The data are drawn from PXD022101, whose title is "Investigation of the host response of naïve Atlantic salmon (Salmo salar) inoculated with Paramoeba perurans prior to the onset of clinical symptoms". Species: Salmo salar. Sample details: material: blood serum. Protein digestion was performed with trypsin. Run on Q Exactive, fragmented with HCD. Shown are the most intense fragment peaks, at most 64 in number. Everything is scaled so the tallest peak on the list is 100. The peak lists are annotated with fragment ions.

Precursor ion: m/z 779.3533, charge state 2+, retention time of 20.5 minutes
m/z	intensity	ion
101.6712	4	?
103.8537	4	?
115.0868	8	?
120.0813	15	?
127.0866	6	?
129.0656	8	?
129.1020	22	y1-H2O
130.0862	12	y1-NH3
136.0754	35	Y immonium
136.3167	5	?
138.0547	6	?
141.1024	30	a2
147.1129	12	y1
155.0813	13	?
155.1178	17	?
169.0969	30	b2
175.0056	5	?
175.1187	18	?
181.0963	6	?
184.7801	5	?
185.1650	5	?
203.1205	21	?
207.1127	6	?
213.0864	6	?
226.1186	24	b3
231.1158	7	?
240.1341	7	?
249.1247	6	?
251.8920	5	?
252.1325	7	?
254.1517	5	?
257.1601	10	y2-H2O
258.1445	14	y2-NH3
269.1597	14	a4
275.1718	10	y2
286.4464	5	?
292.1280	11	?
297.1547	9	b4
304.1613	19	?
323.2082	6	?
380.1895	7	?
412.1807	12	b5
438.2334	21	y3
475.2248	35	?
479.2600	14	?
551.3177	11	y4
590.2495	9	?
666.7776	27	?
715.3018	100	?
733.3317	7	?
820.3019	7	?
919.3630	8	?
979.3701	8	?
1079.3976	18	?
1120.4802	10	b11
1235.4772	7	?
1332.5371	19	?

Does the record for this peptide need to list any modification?
Yes. To report: carbamidomethylation on C6.

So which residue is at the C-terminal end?
The residue is lysine (K).

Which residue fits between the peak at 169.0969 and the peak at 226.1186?
A difference of 57.0217 is observed; it matches glycine (G), residue mass 57.0215.

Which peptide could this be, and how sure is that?
PAGADC(+57.02)SQGYIYQK
Confidence in the match: 99%

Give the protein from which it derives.
Coagulation factor X (proza, A0ABM3EXT5), residues 406 to 419; number of other genes with the same peptide: 1.

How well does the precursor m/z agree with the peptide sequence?
The theoretical m/z is 779.3537, which gives an error of -0.6 ppm.

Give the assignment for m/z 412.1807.
The signal at m/z 412.1807 corresponds to b5, namely the first 5 residues (PAGAD), charge 1+.

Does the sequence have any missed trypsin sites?
No missed sites.